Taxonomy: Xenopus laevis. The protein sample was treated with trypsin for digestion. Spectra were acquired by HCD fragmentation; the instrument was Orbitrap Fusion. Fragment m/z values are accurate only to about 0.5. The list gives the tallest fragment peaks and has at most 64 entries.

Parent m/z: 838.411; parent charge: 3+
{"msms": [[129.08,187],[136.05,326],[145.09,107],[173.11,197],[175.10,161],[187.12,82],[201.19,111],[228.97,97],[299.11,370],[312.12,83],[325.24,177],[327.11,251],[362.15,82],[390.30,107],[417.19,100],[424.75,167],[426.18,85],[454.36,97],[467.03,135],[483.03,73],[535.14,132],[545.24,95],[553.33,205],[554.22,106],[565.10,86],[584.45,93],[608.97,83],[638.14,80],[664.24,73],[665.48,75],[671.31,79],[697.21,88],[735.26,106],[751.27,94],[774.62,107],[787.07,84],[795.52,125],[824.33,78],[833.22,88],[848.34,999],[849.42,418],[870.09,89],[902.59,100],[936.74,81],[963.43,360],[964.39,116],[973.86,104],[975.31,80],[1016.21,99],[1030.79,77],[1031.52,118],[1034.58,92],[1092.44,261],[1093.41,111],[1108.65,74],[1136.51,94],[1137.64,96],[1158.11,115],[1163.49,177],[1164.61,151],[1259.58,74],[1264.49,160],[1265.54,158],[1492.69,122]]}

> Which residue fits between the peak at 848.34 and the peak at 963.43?
The gap equals 115.09 and corresponds to aspartate (D), which has a residue mass of 115.03.

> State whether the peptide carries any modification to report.
No modification to report.

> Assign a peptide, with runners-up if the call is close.
YYVSAPNILDITAEDPSENFVR [99%]

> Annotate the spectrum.
y1 +R = 175.10 | y4 +NFV = 535.14 | y5 +E = 664.24 | y6 +S = 751.27 | y7 +P = 848.34 | y7^2 = 424.75 | y8 +D = 963.43 | y9 +E = 1092.44 | y10 +A = 1163.49 | y11 +T = 1264.49 | y13 +DI = 1492.69 | b2 +YY = 327.11 | b3 +V = 426.18 | b10 = 1136.51 | b15-H2O^2 = 824.33 | a2 = 299.11 | a10 = 1108.65 | imm. Y = 136.05 | y7 M+1 = 849.42 | y8 M+1 = 964.39 | y9 M+1 = 1093.41 | y10 M+1 = 1164.61 | y11 M+1 = 1265.54

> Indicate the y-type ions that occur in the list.
y1, y4, y5, y6, y7, y8, y9, y10, y11 and y13.